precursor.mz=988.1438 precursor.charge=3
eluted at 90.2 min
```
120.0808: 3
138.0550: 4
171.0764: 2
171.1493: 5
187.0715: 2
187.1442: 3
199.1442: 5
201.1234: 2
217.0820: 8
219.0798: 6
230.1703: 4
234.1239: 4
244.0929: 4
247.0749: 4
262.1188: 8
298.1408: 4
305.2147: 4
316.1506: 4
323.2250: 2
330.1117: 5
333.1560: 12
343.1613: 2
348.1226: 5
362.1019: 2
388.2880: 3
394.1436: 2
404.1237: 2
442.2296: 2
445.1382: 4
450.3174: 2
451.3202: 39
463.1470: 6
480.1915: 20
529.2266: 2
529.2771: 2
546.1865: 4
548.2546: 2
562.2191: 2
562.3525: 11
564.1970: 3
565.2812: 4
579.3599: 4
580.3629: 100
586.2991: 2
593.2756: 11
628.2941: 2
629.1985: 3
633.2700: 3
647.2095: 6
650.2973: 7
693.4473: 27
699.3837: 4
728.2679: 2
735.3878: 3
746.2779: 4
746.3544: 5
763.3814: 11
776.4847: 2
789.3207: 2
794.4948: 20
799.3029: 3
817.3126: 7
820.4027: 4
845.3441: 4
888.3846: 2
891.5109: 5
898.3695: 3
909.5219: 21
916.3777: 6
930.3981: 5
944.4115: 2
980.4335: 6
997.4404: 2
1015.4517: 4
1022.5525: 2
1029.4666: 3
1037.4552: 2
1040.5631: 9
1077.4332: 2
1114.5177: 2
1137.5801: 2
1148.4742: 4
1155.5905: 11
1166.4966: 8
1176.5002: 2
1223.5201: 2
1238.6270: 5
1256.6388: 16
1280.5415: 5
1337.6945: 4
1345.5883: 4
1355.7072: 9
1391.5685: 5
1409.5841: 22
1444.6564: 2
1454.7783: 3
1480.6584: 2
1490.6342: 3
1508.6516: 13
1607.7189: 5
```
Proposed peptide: NFAM[Oxidation]IGLGC[Carbamidomethyl]GEGGEVVVTDMDTIEK[TMTpro] (almost certain)
Modifications: oxidation on M4, carbamidomethylation on C9 and a TMTpro tag on K25; Elemental formula: C119[13C]7H205N29[15N]2O44S3; Intensity explained: 83%; Observed mass: 2961.410 Da
Assigned peaks: 120.0808 = immonium F | 171.1493 = internal VV-CO | 187.0715 = internal GE | 199.1442 = internal VV | 201.1234 = internal VT | 217.0820 = internal TD | 219.0798 = internal AM[Oxidation] | 234.1239 = a2 | 244.0929 = internal GEG | 247.0749 = internal DM | 262.1188 = b2 | 298.1408 = internal VTD-H2O | 305.2147 = intact tag | 316.1506 = internal VTD | 330.1117 = internal TDM-H2O | 333.1560 = b3 | 343.1613 = internal GGEV | 348.1226 = internal TDM | 362.1019 = internal DMD | 404.1237 = internal GC[Carbamidomethyl]GE | 451.3202 = y1 | 463.1470 = internal TDMD | 480.1915 = b4 | 529.2771 = b5-CH4SO | 562.3525 = y2-H2O | 565.2812 = a5 | 580.3629 = y2 | 586.2991 = b6-CH4SO | 593.2756 = b5 | 633.2700 = b6-NH3 | 650.2973 = b6 | 693.4473 = y3 | 699.3837 = b7-CH4SO | 735.3878 = a7 | 746.3544 = b7-NH3 | 763.3814 = b7 | 776.4847 = y4-H2O | 794.4948 = y4 | 820.4027 = b8 | 891.5109 = y5-H2O | 909.5219 = y5 | 980.4335 = b9 | 1022.5525 = y6-H2O | 1037.4552 = b10 | 1040.5631 = y6 | 1137.5801 = y7-H2O | 1155.5905 = y7 | 1166.4966 = b11 | 1223.5201 = b12 | 1238.6270 = y8-H2O | 1256.6388 = y8 | 1280.5415 = b13 | 1337.6945 = y9-H2O | 1345.5883 = b14-CH4SO | 1355.7072 = y9 | 1391.5685 = b14-H2O | 1409.5841 = b14 | 1444.6564 = b15-CH4SO | 1454.7783 = y10 | 1480.6584 = a15 | 1490.6342 = b15-H2O | 1508.6516 = b15 | 1607.7189 = b16

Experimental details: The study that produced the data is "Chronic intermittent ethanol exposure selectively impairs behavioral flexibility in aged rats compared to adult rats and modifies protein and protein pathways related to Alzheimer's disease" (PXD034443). Derived from Rattus norvegicus. Experimental condition: material: hippocampus; time: young adult (8 weeks old at start); tmt mix: ethanol gavage and water gavage rats; fraction: 12. Proteolysis was carried out with trypsin. The mass spectrometer used for acquisition was Q Exactive HF.